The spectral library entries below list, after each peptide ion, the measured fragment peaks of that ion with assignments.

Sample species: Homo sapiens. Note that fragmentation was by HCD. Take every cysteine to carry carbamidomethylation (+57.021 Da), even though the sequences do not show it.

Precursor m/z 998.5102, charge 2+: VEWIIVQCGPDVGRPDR
```text
1839.9037 | 0.043
1821.8899 | 0.117 "b16"
1609.8107 | 0.057 "b14"
1564.7926 | 0.038 "y14-NH3"
1468.7286 | 0.052 "y13"
1451.7054 | 0.140 "y13-NH3"
1408.6976 | 0.050
1355.6450 | 0.069 "y12"
1338.6212 | 0.200 "y12-NH3"
1337.6334 | 0.055 "y12-H2O"
1297.6174 | 0.045 "b11"
1295.6162 | 0.096
1294.6168 | 0.064
1256.5758 | 0.054 "y11"
1239.5522 | 0.161 "y11-NH3"
1238.5675 | 0.056 "y11-H2O"
1222.5280 | 0.077
1221.5431 | 0.041
1181.5321 | 0.083
1128.5195 | 0.047 "y10"
1111.4944 | 0.116 "y10-NH3"
1082.4633 | 0.066
989.9957 | 0.074 "parent-NH3(2+)"
968.4898 | 0.055 "y9"
954.4051 | 0.043
951.4638 | 0.108 "y9-NH3"
950.4771 | 0.040 "y9-H2O"
894.4438 | 0.039 "y8-NH3"
884.4492 | 0.180 "y15(2+)"
794.3769 | 0.043
740.4327 | 0.104 "b6"
734.8683 | 0.057 "y13(2+)"
699.3879 | 0.516 "y6"
682.3657 | 0.135 "y6-NH3"
681.3774 | 0.362 "y6-H2O"
678.3265 | 0.049 "y12(2+)"
657.2641 | 0.046
641.3639 | 0.228 "b5"
639.3551 | 0.049
627.3489 | 0.051
613.3690 | 0.051 "a5"
600.3193 | 0.044 "y5"
583.2923 | 0.070 "y5-NH3"
558.1964 | 0.073
543.2905 | 0.059
542.2960 | 0.077 "internal-EWII"
528.2803 | 0.554 "b4"
525.2767 | 0.252 "internal-PDVGR"
500.2851 | 0.161 "a4"
430.1378 | 0.067 "internal-CGPD"
429.2117 | 0.093 "internal-EWI"
415.1964 | 1.000 "b3"
413.2535 | 0.095 "internal-WII"
387.1977 | 0.328 "y3"
370.1736 | 0.086 "y3-NH3"
316.1284 | 0.075 "internal-EW"
300.1698 | 0.178 "internal-WI"
286.1754 | 0.050
272.1751 | 0.165 "internal-WI-CO"
229.1177 | 0.229 "b2"
201.1229 | 0.062 "a2"
175.1186 | 0.674 "y1"
159.0914 | 0.610 "immonium W"
112.0865 | 0.041 "immonium R-NH3"
```
Chance of being right: 99%

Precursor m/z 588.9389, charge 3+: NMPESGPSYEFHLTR
```text
1422.6676 | 0.068 "y12"
1293.6224 | 0.325 "y11"
1206.5905 | 0.136 "y10"
1149.5718 | 0.217 "y9"
1052.5157 | 0.156 "y8"
965.4857 | 0.139 "y7"
948.5131 | 0.219
896.4639 | 0.067
861.4809 | 0.120
802.4211 | 0.256 "y6"
774.4475 | 0.106
760.3639 | 0.325 "y13(2+)"
751.3586 | 0.063 "y13-H2O(2+)"
711.8373 | 0.071 "y12(2+)"
702.8317 | 0.097 "y12-H2O(2+)"
701.4205 | 0.076
687.4147 | 0.092
673.3788 | 0.247 "y5"
647.3146 | 0.316 "y11(2+)"
620.3164 | 0.098
603.7990 | 0.119 "y10(2+)"
575.2888 | 0.232 "y9(2+)"
574.3312 | 0.239
526.3099 | 0.280 "y4"
525.3141 | 0.076
519.2672 | 0.058
507.2453 | 0.250 "y13(3+)"
477.0924 | 0.087
461.2471 | 0.168
449.0966 | 0.074
446.2033 | 0.068
389.2509 | 0.189 "y3"
371.1553 | 0.057 "internal-PESG"
361.1831 | 0.063
337.1919 | 0.069 "y5(2+)"
314.1345 | 0.140 "internal-PES"
298.1402 | 0.056
283.1409 | 0.063
276.1671 | 0.149 "y2"
263.6586 | 0.080 "y4(2+)"
262.1516 | 0.057
246.1564 | 0.200
246.0909 | 0.138 "b2"
229.1183 | 0.159
227.1028 | 0.452 "internal-PE"
218.0959 | 0.596 "a2"
201.1236 | 0.401
201.0693 | 0.080
199.1079 | 0.494 "internal-PE-CO"
175.1191 | 0.247 "y1"
173.1288 | 0.099
170.0925 | 1.000
159.0590 | 0.067
153.0660 | 0.187
147.1131 | 0.132
136.0759 | 0.276 "immonium Y"
130.0866 | 0.062
129.1025 | 0.099
127.0868 | 0.066
125.0712 | 0.114
120.0812 | 0.166 "immonium F"
110.0717 | 0.115 "immonium H"
104.0533 | 0.168 "immonium M"
102.0553 | 0.066 "immonium E"
```
Chance of being right: 99%